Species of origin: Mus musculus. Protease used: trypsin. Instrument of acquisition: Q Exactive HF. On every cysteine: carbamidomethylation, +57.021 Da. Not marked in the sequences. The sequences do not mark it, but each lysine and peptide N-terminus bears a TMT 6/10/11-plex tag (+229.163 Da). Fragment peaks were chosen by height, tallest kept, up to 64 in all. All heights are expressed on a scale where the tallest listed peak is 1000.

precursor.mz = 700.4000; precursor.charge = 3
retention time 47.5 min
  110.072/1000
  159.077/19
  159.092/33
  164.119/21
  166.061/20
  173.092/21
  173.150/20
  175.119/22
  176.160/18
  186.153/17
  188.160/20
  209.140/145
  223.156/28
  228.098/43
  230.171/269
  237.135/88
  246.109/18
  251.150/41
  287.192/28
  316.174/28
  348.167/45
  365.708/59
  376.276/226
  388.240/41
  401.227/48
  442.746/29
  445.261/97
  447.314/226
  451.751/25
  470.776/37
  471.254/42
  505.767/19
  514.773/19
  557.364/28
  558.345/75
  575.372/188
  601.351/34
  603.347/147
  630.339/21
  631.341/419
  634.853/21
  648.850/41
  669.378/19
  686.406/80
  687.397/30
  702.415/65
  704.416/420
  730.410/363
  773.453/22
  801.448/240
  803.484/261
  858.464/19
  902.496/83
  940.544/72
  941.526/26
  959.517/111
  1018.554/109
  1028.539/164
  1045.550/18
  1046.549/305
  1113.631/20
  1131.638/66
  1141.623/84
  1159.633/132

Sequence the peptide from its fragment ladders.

The precursor at m/z 700.4000, charge 3+, has a neutral mass of 2098.178 Da.

Beginning at water plus a proton (19.018), read the y ions from the C-terminus:
y1 376.276: +357.258 = K(+229.16)
y2 447.314: +71.038 = A
y3 575.372: +128.058 = Q
y4 704.416: +129.044 = E
y5 803.484: +99.068 = V
y6 940.544: +137.060 = H
Step from the final y ion to the whole peptide (MH+): 1158.64 = a gap, left open

b series, reading in from the N-terminus, initial value a proton (1.007):
b1 287.192: +286.185 = G with the terminal +229.16
b2 388.240: +101.048 = T
b3 445.261: +57.021 = G
b4 631.341: +186.080 = W
b5 730.410: +99.069 = V
b6 801.448: +71.038 = A
b7 902.496: +101.048 = T
b8 959.517: +57.021 = G
b9 1046.549: +87.032 = S
b10 1159.633: +113.084 = L/I

The peptide that matches is GTGWVATGSLHVEQAK, with a calculated mass of 2098.158 Da. These steps cannot tell L from I.

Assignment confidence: 0.90
Interpreted peaks: 110.07 -> Imm-H | 704.42 -> y4 | 631.34 -> b4 | 730.41 -> b5 | 1046.55 -> b9 | 230.17 -> tag ion | 803.48 -> y5 | 801.45 -> b6 | 376.28 -> y1 | 447.31 -> y2 | 575.37 -> y3 | 1028.54 -> b9-H2O | 603.35 -> a4 | 209.14 -> internal HV-CO | 1159.63 -> b10 | 959.52 -> b8 | 1018.55 -> a9 | 445.26 -> b3 | 237.14 -> internal HV | 1141.62 -> b10-H2O | 902.50 -> b7 | 686.41 -> y4-H2O | 558.35 -> y3-NH3 | 940.54 -> y6 | 1131.64 -> a10 | 702.42 -> a5 | 228.10 -> internal TGS-H2O | 648.85 -> b11(2+) | 388.24 -> b2 | 251.15 -> internal LH | 470.78 -> y6(2+) | 159.09 -> Imm-W | 557.36 -> y3-H2O | 287.19 -> b1 | 223.16 -> internal LH-CO | 773.45 -> a6 | 173.09 -> internal AT | 159.08 -> internal TG | 246.11 -> internal TGS